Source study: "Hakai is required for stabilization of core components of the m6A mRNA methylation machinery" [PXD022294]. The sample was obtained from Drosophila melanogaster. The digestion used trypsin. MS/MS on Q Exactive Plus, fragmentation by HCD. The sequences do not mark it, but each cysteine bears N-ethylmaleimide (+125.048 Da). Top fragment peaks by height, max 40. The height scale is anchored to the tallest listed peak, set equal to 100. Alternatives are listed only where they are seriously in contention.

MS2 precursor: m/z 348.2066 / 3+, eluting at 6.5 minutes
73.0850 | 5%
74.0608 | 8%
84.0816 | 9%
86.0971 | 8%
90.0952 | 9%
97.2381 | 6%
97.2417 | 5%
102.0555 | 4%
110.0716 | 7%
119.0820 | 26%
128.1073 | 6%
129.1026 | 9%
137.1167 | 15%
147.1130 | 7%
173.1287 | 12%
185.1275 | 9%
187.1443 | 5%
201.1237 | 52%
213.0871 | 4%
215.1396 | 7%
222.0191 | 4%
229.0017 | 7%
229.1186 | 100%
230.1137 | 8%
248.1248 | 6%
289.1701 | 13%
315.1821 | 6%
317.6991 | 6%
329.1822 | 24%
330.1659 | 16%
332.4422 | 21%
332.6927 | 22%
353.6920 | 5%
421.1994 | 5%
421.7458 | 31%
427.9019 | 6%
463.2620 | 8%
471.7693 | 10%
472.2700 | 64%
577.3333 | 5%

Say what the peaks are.
74.06 [immonium T]; 102.06 [immonium E]; 173.13 [a2+]; 185.13 [y1+]; 201.12 [b2+]; 289.17 [y4++]; 315.18 [y7+++]; 353.69 [y5++]; 421.75 [y6++]; 463.26 [y7-H2O++]; 472.27 [y7++]; 577.33 [y4+]

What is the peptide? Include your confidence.
VTK(+8.01)EPER(+10.01)R(+10.01) [99%]